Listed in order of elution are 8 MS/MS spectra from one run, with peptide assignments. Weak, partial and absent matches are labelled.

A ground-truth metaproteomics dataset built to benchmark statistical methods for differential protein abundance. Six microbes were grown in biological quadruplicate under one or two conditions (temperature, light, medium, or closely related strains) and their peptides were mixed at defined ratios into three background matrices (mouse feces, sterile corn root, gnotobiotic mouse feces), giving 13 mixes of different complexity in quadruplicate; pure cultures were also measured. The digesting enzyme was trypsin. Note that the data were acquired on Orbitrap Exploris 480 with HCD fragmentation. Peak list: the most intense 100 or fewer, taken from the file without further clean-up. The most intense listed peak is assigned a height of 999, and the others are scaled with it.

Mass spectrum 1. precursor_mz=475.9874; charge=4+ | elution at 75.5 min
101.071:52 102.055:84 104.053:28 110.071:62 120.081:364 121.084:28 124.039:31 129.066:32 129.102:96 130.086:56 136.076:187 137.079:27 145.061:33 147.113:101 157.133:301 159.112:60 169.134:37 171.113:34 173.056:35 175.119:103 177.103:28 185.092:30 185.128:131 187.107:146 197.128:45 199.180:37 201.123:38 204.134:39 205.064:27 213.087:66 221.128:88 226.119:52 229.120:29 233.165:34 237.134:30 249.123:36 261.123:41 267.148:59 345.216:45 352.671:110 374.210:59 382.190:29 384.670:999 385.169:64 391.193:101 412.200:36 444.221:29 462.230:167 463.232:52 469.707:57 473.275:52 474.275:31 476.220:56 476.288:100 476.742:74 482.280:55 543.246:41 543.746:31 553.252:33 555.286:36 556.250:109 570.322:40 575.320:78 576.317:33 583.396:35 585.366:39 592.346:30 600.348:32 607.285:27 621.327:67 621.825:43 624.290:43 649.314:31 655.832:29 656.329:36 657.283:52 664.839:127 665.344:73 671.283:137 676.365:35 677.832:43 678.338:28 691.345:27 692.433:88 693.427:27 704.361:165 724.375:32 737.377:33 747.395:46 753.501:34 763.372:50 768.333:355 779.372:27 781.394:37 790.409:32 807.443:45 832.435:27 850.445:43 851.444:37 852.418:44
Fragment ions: {"102.055": "imm(E)", "104.053": "imm(M)", "110.071": "imm(H)", "120.081": "imm(F)", "121.084": "imm(F) isotope", "129.102": "y1-H2O", "130.086": "y1-NH3", "136.076": "imm(Y)", "137.079": "imm(Y) isotope", "147.113": "y1", "169.134": "a2", "197.128": "b2", "345.216": "y3", "412.200": "y7^2", "469.707": "y8^2", "473.275": "b4", "474.275": "b4 isotope", "482.280": "y4", "543.246": "y9^2", "543.746": "y9^2 isotope"}
Possible peptides:
1. VPYLITEFN[Deamidated]GHM[Oxidation]HPTK (weak)

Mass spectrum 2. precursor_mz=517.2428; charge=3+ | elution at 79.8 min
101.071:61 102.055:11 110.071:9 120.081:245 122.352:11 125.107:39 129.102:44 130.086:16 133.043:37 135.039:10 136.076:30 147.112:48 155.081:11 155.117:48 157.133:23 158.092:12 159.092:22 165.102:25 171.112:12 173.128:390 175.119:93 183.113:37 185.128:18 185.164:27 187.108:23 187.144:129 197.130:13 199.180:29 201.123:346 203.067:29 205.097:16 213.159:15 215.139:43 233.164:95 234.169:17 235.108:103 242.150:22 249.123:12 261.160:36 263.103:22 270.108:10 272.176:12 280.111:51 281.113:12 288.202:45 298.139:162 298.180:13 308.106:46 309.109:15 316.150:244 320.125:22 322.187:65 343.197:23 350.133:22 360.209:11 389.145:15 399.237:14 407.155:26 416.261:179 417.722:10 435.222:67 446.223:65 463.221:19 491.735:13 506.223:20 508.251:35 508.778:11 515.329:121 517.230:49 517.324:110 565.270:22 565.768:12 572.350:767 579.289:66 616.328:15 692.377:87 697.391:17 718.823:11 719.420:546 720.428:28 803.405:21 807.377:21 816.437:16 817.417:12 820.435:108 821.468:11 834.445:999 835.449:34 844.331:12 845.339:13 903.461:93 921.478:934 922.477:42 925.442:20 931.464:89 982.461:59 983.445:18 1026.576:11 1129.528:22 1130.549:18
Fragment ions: {"110.071": "imm(H)", "120.081": "imm(F)", "129.102": "y1-H2O", "130.086": "y1-NH3", "133.043": "imm(C(cam))", "147.112": "y1", "233.164": "a2", "234.169": "a2 isotope", "261.160": "b2", "446.223": "y4", "463.221": "y9^2", "491.735": "y10^2", "565.270": "y11^2", "565.768": "y11^2 isotope", "616.328": "y6", "718.823": "y13^2", "925.442": "y9", "982.461": "y10", "1129.528": "y11"}
Possible peptides:
1. IFC[Carbamidomethyl]FGN[Deamidated]GHGLPSDK (strong)
Monoisotopic mass: 1548.7031 Da | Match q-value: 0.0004 | Order not fixed by the main ion series: N6-H8, G9-L10, P11-D13

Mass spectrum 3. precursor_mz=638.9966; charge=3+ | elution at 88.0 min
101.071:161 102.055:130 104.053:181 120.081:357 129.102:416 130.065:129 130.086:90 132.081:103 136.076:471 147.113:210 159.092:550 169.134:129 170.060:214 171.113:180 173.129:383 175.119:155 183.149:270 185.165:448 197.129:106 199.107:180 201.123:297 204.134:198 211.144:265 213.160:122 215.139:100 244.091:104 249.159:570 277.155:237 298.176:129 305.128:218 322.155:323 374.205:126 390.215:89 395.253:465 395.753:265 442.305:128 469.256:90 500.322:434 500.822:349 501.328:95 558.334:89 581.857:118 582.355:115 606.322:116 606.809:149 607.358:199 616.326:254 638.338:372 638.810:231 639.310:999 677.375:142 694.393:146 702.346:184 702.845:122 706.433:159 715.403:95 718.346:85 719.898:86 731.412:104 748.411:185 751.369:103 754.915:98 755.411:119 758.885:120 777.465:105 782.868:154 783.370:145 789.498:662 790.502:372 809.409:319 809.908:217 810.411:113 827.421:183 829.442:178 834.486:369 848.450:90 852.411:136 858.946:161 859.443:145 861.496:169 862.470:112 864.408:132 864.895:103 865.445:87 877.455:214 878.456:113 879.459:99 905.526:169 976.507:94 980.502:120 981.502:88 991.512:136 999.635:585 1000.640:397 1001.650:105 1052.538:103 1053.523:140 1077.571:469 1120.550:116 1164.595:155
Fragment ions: {"120.081": "imm(F)", "136.076": "imm(Y)", "171.113": "a2", "175.119": "y1", "199.107": "b2", "298.176": "b3", "469.256": "y8^2", "694.393": "y6", "702.346": "y12^2", "702.845": "y12^2 isotope", "758.885": "y13^2", "809.409": "y14^2", "809.908": "y14^2 isotope", "810.411": "y14^2 2nd isotope", "858.946": "y15^2", "859.443": "y15^2 isotope", "1052.538": "y9"}
Possible peptides:
1. TPVTLSYTN[Deamidated]DKGLTFTR (strong)
Monoisotopic mass: 1913.9735 Da | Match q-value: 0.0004 | Order not fixed by the main ion series: T1-P2, S6-T8, D10-K11, G12-T16

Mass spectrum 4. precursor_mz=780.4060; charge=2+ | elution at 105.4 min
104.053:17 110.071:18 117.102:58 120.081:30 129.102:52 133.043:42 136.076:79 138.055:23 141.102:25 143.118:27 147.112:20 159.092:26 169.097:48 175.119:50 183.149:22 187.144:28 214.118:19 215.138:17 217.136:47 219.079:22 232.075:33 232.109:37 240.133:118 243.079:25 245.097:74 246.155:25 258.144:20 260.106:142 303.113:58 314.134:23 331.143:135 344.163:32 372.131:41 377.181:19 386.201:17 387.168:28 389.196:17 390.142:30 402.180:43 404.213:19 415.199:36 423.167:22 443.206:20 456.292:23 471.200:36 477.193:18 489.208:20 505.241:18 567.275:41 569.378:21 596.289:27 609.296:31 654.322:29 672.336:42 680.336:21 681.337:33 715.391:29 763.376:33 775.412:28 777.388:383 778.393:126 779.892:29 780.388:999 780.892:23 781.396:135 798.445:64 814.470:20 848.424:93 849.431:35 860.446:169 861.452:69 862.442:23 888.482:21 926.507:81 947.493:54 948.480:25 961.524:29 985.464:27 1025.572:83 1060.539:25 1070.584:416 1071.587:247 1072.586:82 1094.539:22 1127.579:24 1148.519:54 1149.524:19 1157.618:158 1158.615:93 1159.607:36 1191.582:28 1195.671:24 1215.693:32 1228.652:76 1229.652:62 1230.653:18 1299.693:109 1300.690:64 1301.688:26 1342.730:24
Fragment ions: {"104.053": "imm(M)", "133.043": "imm(C(cam))", "175.119": "y1", "232.109": "a2", "260.106": "b2", "303.113": "internal C[Carbamidomethyl]AA", "331.143": "b3", "390.142": "internal C[Carbamidomethyl]AAS", "402.180": "b4", "471.200": "b5-H2O", "489.208": "b5", "681.337": "b7-H2O", "860.446": "y7", "861.452": "y7 isotope", "1070.584": "y9", "1071.587": "y9 isotope", "1072.586": "y9 2nd isotope", "1157.618": "y10", "1158.615": "y10 isotope", "1228.652": "y11", "1229.652": "y11 isotope", "1230.653": "y11 2nd isotope", "1299.693": "y12", "1300.690": "y12 isotope", "1301.688": "y12 2nd isotope"}
Possible peptides:
1. VC[Carbamidomethyl]AASPLPVNIMMR via the M+1 peak (very strong)
Monoisotopic mass: 1557.7830 Da | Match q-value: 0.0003 | Protein match: Lyase (RL0443, Q1MM68) | Order not fixed by the main ion series: V1-C2, P6-L7, P8-M13

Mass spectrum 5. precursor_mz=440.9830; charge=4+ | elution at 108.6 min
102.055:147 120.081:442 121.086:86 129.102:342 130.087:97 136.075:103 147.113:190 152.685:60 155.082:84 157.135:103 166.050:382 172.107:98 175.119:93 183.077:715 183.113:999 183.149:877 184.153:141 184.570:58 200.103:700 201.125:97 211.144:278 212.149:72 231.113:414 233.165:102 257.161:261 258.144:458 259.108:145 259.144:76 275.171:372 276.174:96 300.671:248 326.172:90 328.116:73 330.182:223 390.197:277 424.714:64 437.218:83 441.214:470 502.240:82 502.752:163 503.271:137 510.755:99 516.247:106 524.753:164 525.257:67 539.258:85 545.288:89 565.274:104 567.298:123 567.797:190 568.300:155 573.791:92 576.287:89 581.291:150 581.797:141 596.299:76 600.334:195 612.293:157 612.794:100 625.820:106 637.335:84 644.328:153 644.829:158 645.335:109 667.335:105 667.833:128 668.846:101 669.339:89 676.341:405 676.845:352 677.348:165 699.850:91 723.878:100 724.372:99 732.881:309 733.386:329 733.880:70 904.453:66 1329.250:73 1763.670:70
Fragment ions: {"129.102": "y1-H2O", "130.087": "y1-NH3", "147.113": "y1", "172.107": "a2", "183.077": "b2-NH3", "200.103": "b2", "257.161": "y2-H2O", "258.144": "y2-NH3", "275.171": "y2", "276.174": "y2 isotope", "300.671": "y5^2", "326.172": "internal PID", "390.197": "y3", "576.287": "y10^2", "600.334": "y5", "625.820": "y11^2", "667.335": "y12-H2O^2", "667.833": "y12-NH3^2", "676.341": "y12^2", "676.845": "y12^2 isotope", "677.348": "y12^2 2nd isotope", "723.878": "y13-H2O^2", "732.881": "y13^2", "733.386": "y13^2 isotope"}
Possible peptides:
1. AQPLTVELGTLPIDQK, carrying a calcium ion in place of two protons (+37.947 Da) at an undetermined site (strong)

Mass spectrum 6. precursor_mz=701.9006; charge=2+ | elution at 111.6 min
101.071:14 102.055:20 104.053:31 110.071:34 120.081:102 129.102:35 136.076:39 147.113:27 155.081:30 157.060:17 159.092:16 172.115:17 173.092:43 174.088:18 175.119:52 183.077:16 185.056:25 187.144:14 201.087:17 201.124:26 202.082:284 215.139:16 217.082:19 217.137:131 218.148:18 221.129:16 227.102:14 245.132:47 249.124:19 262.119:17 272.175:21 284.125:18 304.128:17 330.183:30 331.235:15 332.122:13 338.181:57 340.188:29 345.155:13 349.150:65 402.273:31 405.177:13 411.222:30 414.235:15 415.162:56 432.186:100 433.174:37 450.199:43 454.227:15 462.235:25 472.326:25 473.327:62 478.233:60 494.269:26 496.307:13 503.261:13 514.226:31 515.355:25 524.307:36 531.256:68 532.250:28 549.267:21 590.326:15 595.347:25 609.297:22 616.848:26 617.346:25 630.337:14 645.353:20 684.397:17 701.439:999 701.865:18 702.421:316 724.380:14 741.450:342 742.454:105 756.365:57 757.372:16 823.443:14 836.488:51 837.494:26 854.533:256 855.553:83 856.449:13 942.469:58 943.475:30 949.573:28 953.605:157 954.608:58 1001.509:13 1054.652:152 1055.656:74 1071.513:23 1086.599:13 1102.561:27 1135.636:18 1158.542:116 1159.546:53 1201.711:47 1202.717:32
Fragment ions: {"102.055": "imm(E)", "120.081": "imm(F)", "129.102": "y1-H2O", "147.113": "y1", "174.088": "a2", "185.056": "b2-NH3", "201.124": "y2-NH3", "202.082": "b2", "218.148": "y2", "221.129": "internal FT-CO", "227.102": "internal PE", "249.124": "internal FT", "262.119": "internal NF", "331.235": "y3", "332.122": "b3-NH3", "340.188": "internal LPE", "349.150": "b3", "402.273": "y4", "411.222": "internal PEIA", "432.186": "b4-H2O", "433.174": "b4-NH3", "450.199": "b4", "462.235": "internal NFTV", "515.355": "y5", "524.307": "internal PEIAL", "531.256": "b5-H2O", "549.267": "b5", "595.347": "internal PEIALA", "741.450": "y7", "742.454": "y7 isotope", "854.533": "y8", "953.605": "y9", "954.608": "y9 isotope", "1054.652": "y10", "1055.656": "y10 isotope", "1201.711": "y11", "1202.717": "y11 isotope"}
Possible peptides:
1. SNFTVLPEIALAK (very strong)
Monoisotopic mass: 1401.7868 Da | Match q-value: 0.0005 | Order not fixed by the main ion series: S1-N2, P7-E8

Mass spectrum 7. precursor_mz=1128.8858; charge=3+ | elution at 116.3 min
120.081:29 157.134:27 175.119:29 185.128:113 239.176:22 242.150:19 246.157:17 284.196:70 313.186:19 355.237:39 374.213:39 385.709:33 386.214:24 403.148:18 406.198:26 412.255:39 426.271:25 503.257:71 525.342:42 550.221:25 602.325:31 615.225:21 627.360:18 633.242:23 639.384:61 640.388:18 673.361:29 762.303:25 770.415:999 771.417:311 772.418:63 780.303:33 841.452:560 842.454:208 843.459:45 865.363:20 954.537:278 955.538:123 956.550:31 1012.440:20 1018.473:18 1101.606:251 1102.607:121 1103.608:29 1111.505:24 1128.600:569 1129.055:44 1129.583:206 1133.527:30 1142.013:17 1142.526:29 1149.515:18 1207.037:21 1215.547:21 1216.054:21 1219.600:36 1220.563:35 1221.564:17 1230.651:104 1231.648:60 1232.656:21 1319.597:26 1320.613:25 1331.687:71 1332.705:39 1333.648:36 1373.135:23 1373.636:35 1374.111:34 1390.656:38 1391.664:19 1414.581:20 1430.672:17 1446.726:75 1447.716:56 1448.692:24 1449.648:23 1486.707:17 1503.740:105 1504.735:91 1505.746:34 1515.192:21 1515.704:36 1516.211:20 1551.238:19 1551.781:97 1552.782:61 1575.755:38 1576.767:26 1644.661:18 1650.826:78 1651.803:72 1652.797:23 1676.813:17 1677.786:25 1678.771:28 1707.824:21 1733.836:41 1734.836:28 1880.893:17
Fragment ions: {"120.081": "imm(F)", "157.134": "a2", "175.119": "y1", "185.128": "b2", "242.150": "internal AVA", "246.157": "y2", "284.196": "b3", "355.237": "b4", "374.213": "y3", "385.709": "y7^2", "386.214": "y7^2 isotope", "403.148": "internal GTED", "412.255": "b5", "503.257": "y4", "525.342": "b6", "602.325": "y5", "639.384": "b7", "640.388": "b7 isotope", "673.361": "y6", "770.415": "y7", "771.417": "y7 isotope", "772.418": "y7 2nd isotope", "841.452": "y8", "842.454": "y8 isotope", "843.459": "y8 2nd isotope", "954.537": "y9", "955.538": "y9 isotope", "1018.473": "b20-NH3^2", "1101.606": "y10", "1102.607": "y10 isotope", "1103.608": "y10 2nd isotope", "1133.527": "b22-NH3^2", "1142.013": "b22^2", "1207.037": "b23-NH3^2", "1215.547": "b23^2", "1216.054": "b23^2 isotope", "1219.600": "b12", "1230.651": "y11", "1231.648": "y11 isotope", "1232.656": "y11 2nd isotope", "1331.687": "y12", "1333.648": "b13", "1373.135": "y25^2", "1373.636": "y25^2 isotope", "1390.656": "b14", "1391.664": "b14 isotope", "1446.726": "y13", "1486.707": "y27^2", "1503.740": "b15", "1504.735": "b15 isotope", "1505.746": "b15 2nd isotope", "1515.192": "y28^2", "1515.704": "y28^2 isotope", "1516.211": "y28^2 2nd isotope", "1575.755": "y14", "1576.767": "y14 isotope", "1650.826": "b16", "1676.813": "y15", "1707.824": "b17", "1733.836": "y16", "1734.836": "y16 isotope", "1880.893": "y17"}
Possible peptides:
1. IAVAGLNPHC[Carbamidomethyl]GENGLFGTEDTEFLAPAVEQAR via the M+1 peak (very strong)
Monoisotopic mass: 3382.6252 Da | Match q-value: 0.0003 | Order not fixed by the main ion series: I1-A2, P8-E12

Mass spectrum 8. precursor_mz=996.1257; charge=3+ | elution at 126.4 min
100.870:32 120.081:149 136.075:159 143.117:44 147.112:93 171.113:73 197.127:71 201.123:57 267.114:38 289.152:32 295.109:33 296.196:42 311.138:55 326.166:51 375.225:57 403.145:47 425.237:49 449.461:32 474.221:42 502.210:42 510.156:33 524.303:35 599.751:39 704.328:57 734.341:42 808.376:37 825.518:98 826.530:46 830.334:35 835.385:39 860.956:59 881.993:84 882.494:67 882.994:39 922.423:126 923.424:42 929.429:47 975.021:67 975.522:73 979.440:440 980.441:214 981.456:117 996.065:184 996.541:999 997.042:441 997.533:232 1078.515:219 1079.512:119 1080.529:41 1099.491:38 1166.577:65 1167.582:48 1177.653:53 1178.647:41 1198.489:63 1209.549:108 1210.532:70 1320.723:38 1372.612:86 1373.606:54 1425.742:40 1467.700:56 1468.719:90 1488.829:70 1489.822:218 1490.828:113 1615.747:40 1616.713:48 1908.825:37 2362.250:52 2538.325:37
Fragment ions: {"120.081": "imm(F)", "136.075": "imm(Y)", "143.117": "a2", "147.112": "y1", "171.113": "b2", "267.114": "internal YM-CO", "295.109": "internal YM", "311.138": "internal FY", "375.225": "y3", "734.341": "b7", "835.385": "y7", "922.423": "y8", "923.424": "y8 isotope", "979.440": "y9", "980.441": "y9 isotope", "1078.515": "y10", "1079.512": "y10 isotope", "1099.491": "b10", "1209.549": "y11", "1372.612": "y12", "1373.606": "y12 isotope", "1467.700": "b14", "1908.825": "b17"}
Possible peptides:
1. GLVN[Deamidated]GEYDHLPEAAFYMVGSMEEAVEK (weak)